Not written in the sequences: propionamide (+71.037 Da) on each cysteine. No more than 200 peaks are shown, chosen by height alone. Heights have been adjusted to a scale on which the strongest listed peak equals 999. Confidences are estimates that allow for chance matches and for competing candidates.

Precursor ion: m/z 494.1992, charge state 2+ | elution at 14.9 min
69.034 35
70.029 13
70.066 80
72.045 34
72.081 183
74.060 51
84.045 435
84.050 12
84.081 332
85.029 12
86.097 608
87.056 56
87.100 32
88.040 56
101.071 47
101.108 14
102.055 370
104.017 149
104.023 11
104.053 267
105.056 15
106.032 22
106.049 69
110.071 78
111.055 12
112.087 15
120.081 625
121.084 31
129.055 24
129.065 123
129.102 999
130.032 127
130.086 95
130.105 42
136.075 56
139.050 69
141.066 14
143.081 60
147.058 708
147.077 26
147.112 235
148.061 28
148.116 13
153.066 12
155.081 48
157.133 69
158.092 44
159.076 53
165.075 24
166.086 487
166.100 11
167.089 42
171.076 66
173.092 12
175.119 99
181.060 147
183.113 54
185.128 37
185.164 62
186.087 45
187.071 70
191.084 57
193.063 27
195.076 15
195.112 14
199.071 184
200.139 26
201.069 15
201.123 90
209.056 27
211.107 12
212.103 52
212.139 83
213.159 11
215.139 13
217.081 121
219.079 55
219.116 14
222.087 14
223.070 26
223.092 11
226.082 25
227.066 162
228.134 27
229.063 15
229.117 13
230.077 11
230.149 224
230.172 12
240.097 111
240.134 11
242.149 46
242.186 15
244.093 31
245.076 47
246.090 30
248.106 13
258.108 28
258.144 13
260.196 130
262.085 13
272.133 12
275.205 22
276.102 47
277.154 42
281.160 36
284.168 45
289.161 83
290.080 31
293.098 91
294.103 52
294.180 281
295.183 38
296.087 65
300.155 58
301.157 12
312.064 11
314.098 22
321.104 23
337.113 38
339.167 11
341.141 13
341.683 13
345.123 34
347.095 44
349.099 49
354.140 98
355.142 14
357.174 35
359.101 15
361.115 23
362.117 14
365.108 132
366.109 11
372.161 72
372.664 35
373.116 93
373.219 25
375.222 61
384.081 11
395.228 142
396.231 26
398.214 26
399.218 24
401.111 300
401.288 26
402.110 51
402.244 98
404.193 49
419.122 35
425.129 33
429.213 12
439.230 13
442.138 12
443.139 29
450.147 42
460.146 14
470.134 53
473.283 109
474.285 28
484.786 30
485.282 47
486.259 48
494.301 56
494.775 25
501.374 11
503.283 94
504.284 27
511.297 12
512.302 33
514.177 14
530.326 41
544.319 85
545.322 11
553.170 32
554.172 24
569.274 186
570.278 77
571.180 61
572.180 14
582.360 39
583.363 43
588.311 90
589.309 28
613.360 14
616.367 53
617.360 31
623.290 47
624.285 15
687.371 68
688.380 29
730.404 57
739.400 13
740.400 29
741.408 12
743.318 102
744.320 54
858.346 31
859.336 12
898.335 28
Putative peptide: EDCCTKF
ID confidence: 99%
Mass error: +0.1 ppm | Matched intensity: 30% | Cleavages seen: 6 of 6 | From protein: Neuronal membrane glycoprotein M6-b (GPM6B, Q13491) | Residues the ladder does not order: none
Assignments: 166.086 -> y1, 294.180 -> y2, 395.228 -> y3, 569.274 -> y4, 743.318 -> y5, 372.161 -> y5++, 858.346 -> y6, 245.076 -> b2, 419.122 -> b3, 277.154 -> y2-NH3, 227.066 -> b2-H2O, 401.111 -> b3-H2O, 102.055 -> a1, 217.081 -> a2, 404.193 -> internal CTK, 450.147 -> internal CCT, 74.060 -> imm T, 84.045 -> imm E-H2O, 84.081 -> imm K-NH3, 88.040 -> imm D, 101.108 -> imm K, 120.081 -> imm F, 121.084 -> imm F isotope, 167.089 -> y1 isotope, 295.183 -> y2 isotope, 372.664 -> y5++ isotope, 396.231 -> y3 isotope, 570.278 -> y4 isotope, 744.320 -> y5 isotope

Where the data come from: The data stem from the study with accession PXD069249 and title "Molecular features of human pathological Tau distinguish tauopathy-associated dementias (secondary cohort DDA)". Sample from Homo sapiens. Experimental condition: material: brain tissue, Brodmann area 39; extract: sarkosyl-insoluble fraction; clinical group: Pick's disease. Protein cleavage by trypsin. Acquisition: HCD on Q Exactive HF.